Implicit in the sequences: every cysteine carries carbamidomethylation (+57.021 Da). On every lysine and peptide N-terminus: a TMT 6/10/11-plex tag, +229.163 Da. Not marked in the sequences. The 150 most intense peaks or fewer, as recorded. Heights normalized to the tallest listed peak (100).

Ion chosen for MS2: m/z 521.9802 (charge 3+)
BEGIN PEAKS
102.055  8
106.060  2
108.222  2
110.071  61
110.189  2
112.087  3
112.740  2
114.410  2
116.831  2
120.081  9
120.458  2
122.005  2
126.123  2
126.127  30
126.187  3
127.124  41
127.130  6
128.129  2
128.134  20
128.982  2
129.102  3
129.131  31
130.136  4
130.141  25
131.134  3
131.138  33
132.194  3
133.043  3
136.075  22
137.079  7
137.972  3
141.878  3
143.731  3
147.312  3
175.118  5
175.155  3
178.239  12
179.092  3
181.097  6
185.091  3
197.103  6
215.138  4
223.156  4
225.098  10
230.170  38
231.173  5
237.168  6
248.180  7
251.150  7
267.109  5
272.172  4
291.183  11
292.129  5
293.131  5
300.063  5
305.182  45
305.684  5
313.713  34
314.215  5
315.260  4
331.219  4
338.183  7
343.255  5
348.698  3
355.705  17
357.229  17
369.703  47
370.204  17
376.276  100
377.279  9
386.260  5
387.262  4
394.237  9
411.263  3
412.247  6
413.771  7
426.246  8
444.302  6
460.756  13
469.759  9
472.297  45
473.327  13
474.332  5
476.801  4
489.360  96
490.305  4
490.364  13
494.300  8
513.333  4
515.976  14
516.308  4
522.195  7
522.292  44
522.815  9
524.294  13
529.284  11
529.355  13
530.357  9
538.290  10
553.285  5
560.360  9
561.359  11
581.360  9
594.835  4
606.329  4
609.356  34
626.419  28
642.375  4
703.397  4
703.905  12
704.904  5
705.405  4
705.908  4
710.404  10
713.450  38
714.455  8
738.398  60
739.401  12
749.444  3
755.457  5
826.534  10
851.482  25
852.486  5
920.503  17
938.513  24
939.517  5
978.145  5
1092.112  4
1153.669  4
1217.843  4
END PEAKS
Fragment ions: y1 +K 376.28 | y2 +L 489.36 | y3 +H 626.42 | y3 2+ 313.71 | y4 +S 713.45 | y4 2+ 357.23 | y5 +I 826.53 | y5 2+ 413.77 | b1 +L 343.26 | b2 +E 472.30 | b3 +H 609.36 | b3 2+ 305.18 | b4 +E 738.40 | b4 2+ 369.70 | b5 +I 851.48 | b5 2+ 426.25 | b6 +S 938.51 | b6 2+ 469.76 | b7 2+ +H 538.29 | b8 2+ +L 594.84 | b6-H2O 920.50 | b6-H2O 2+ 460.76 | b7-H2O 2+ 529.28 | a1 315.26 | a2 444.30 | a3 581.36 | a4 710.40 | prec-H2O 3+ 515.98 | internal SH-CO 197.10 | internal HL-CO 223.16 | internal SH 225.10 | internal HL 251.15 | internal EH 267.11 | internal ISH 338.18 | Imm-E 102.06 | Imm-H 110.07 | tag ion 230.17 | tag reporter 126.12 | tag reporter 126.13 | tag reporter 127.12 | tag reporter 127.13 | tag reporter 128.13 | tag reporter 128.13 | tag reporter 129.13 | tag reporter 130.14 | tag reporter 130.14 | tag reporter 131.13 | tag reporter 131.14 | tag ion isotope 231.17 | b3 2+ isotope 305.68 | y3 2+ isotope 314.22 | b4 2+ isotope 370.20 | y1 isotope 377.28 | y2 isotope 490.36 | prec-H2O 3+ isotope 516.31 | y4 isotope 714.46 | b4 isotope 739.40 | b5 isotope 852.49 | b6 isotope 939.52
Plausible peptides:
#1 LEHEISHLK [firm]
Theoretical neutral mass: 1562.9186 Da; Precursor mass error: +0.1 ppm; Explained intensity: 73%; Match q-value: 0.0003; Observed mass: 1562.919 Da

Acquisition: Sample from Felis catus. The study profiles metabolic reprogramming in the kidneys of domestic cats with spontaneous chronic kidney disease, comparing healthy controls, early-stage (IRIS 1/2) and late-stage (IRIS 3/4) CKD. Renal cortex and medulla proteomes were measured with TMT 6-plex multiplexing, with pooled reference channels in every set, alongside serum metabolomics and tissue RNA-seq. The sample: material: kidney medulla. The enzyme used for digestion was trypsin. Run on Orbitrap Fusion Lumos.